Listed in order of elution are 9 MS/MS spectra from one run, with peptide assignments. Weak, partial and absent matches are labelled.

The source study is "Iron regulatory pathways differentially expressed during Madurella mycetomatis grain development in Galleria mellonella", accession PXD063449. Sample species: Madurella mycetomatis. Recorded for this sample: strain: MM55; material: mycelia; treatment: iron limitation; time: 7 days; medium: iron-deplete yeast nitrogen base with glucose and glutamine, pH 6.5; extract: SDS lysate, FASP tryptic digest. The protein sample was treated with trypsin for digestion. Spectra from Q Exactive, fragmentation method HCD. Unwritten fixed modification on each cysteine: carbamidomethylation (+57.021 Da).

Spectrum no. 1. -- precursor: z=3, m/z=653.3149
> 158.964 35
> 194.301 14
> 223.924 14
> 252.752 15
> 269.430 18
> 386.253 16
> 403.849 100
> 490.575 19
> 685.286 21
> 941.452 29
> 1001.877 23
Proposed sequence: LPPSHEEVQKQHDEER
Conf.: toss-up, 60%
Neutral mass: 1956.923 Da
Explained peaks:
- y5, 685.286
- y7, 941.452

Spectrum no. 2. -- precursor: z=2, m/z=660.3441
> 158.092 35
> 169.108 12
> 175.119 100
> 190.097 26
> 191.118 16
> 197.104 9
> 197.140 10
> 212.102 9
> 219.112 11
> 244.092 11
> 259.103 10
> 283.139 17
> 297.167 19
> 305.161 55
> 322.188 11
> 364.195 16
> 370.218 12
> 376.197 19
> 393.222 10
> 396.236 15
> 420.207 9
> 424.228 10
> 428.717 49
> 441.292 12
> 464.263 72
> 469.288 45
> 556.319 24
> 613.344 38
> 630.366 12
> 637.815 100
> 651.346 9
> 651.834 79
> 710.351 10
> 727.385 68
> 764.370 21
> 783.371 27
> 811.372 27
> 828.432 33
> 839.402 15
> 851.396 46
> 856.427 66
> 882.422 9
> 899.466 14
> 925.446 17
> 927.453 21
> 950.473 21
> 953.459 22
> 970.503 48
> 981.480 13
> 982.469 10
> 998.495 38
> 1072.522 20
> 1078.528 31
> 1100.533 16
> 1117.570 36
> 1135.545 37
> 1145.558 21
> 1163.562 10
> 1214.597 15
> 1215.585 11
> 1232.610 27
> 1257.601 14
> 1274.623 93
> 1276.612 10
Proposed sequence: unidentified
Neutral mass: 1318.674 Da

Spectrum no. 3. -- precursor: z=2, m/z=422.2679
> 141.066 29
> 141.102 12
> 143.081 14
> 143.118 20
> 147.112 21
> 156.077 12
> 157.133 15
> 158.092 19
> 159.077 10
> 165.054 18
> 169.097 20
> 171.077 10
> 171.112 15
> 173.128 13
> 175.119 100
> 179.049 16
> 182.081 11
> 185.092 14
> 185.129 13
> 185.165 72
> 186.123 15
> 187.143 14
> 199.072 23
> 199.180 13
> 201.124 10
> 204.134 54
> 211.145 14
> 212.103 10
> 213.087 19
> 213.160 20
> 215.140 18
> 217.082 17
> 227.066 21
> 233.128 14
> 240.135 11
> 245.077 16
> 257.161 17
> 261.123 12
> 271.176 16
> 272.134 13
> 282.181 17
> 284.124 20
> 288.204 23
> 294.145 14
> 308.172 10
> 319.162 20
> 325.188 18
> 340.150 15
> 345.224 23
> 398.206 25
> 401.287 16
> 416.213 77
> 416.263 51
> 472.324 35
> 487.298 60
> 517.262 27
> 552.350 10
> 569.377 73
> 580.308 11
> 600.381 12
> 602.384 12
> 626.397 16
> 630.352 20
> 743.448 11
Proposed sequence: unidentified
Neutral mass: 842.521 Da

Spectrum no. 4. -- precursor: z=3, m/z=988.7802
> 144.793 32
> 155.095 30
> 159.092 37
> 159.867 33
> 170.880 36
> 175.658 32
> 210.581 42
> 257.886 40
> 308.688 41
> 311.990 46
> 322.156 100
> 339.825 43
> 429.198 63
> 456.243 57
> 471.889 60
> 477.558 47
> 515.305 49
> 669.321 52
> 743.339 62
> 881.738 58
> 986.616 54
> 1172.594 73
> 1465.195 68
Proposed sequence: no peptide assigned
Neutral mass: 2963.319 Da

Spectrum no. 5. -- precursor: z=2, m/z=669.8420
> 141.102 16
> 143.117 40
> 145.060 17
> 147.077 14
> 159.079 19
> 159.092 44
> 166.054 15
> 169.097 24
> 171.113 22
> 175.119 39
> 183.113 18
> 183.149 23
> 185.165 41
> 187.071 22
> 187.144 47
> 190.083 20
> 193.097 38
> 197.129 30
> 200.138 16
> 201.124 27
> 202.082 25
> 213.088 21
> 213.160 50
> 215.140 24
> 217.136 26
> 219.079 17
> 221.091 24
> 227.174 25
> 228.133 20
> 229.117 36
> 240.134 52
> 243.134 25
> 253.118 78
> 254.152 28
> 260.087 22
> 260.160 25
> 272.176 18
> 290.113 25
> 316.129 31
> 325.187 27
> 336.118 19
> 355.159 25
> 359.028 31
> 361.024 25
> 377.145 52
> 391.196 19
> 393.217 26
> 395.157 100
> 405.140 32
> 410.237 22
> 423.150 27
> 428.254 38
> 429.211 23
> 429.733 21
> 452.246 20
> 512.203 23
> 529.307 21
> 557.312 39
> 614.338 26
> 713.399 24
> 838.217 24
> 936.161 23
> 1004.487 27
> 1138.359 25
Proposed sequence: unassigned
Neutral mass: 1337.669 Da

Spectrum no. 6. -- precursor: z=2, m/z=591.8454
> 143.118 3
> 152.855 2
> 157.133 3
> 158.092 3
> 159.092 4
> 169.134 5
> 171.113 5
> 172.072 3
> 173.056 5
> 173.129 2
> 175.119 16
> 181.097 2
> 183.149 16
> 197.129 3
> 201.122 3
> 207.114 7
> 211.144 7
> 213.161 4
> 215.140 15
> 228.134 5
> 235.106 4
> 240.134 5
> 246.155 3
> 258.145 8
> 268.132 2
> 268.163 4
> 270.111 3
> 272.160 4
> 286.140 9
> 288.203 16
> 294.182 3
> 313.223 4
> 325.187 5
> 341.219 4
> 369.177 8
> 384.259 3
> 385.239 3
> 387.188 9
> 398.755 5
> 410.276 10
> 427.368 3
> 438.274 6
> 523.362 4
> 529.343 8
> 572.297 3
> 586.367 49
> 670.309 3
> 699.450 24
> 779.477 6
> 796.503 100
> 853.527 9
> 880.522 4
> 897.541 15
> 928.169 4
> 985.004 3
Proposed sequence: no confident match
Neutral mass: 1181.676 Da

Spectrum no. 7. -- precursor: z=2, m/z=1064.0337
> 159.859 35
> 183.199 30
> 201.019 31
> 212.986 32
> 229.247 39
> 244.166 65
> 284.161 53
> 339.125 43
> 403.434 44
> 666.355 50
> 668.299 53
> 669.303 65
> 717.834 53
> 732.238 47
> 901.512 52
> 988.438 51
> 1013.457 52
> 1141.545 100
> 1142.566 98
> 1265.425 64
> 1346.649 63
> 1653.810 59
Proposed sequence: none found
Neutral mass: 2126.053 Da

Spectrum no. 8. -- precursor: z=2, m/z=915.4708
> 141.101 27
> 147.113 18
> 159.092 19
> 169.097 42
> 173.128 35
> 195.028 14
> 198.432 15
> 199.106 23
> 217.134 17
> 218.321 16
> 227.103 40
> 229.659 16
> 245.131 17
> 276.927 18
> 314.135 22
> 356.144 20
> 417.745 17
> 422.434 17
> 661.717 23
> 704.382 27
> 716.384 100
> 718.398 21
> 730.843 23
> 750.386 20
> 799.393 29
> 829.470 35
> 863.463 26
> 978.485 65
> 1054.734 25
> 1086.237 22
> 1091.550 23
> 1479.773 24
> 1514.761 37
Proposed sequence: APFPESLMQLPEETIK
Conf.: very likely, 90%
Monoisotopic mass: 1828.9281 Da
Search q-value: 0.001
Taxon: Madurella mycetomatis
Neutral mass: 1828.927 Da
Explained peaks:
- y1, 147.113
- y6, 716.384
- y7, 829.470
- y13, 1514.761
- b2, 169.097
- a2, 141.101
- int PES, 314.135
- int PEE, 356.144

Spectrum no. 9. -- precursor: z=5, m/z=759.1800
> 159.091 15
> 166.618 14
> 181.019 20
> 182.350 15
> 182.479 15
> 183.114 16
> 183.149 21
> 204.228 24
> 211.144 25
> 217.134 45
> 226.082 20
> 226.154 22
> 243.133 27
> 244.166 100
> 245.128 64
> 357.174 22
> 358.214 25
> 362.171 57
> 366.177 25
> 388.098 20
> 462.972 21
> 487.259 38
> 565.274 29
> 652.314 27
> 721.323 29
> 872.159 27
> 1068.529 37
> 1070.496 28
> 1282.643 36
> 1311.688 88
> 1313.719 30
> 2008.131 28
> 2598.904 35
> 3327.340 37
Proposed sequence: DLHAQSSQAGDDPLPFIEVFVDVPLEEAEKRDPK
Conf.: toss-up, 60%
Neutral mass: 3790.864 Da
Explained peaks:
- y2, 244.166
- y11, 1311.688
- b3, 366.177
- b5, 565.274
- y2-H2O, 226.154
- b7-H2O, 721.323
- int LPF, 358.214
- int FVD, 362.171
- int PFIE, 487.259